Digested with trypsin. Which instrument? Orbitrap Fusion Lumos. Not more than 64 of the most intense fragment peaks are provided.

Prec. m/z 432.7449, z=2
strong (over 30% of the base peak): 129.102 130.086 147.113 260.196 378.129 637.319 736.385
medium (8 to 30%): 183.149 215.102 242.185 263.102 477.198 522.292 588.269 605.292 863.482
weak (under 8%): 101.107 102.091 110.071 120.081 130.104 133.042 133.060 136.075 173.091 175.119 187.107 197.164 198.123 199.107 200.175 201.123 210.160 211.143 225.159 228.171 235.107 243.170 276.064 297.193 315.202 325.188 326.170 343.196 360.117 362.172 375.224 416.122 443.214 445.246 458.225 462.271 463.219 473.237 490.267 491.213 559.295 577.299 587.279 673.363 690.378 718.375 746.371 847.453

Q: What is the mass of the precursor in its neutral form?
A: The calculation (m/z − 1.00728) × 2 returns 863.475 Da.

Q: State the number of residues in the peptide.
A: Number of residues: 7.

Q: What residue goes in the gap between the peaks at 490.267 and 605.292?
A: The spacing comes out at 115.025. That corresponds to aspartate (D), residue mass 115.027.

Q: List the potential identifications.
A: KVDFDIK [99%]

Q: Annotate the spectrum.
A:
| m/z | ion |
|---|---|
| 129.10 | y1-H2O |
| 260.20 | y2 |
| 147.11 | y1 |
| 378.13 | DFD internal |
| 637.32 | y5 |
| 736.39 | y6 |
| 130.09 | y1-NH3 |
| 605.29 | b5 |
| 477.20 | VDFD internal |
| 588.27 | b5-NH3 |
| 522.29 | y4 |
| 263.10 | DF internal |
| 215.10 | VD internal |
| 242.19 | y2-H2O |
| 375.22 | y3 |
| 211.14 | b2-NH3 |
| 235.11 | DF-CO internal |
| 120.08 | F immonium |
| 228.17 | b2 |
| 326.17 | b3-NH3 |
| 343.20 | b3 |
| 101.11 | a1 |
| 587.28 | b5-H2O |
| 130.10 | y1-H2O M+1 |
| 718.38 | b6 |
| 200.18 | a2 |
| 577.30 | a5 |
| 210.16 | b2-H2O |
| 325.19 | b3-H2O |
| 362.17 | VDF internal |
| 315.20 | a3 |
| 490.27 | b4 |
| 491.21 | DFDI internal |
| 243.17 | y2-NH3 |
| 690.38 | a6 |
| 187.11 | VD-CO internal |
| 462.27 | a4 |
| 473.24 | b4-NH3 |

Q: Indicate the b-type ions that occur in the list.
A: b2, b3, b4, b5 and b6.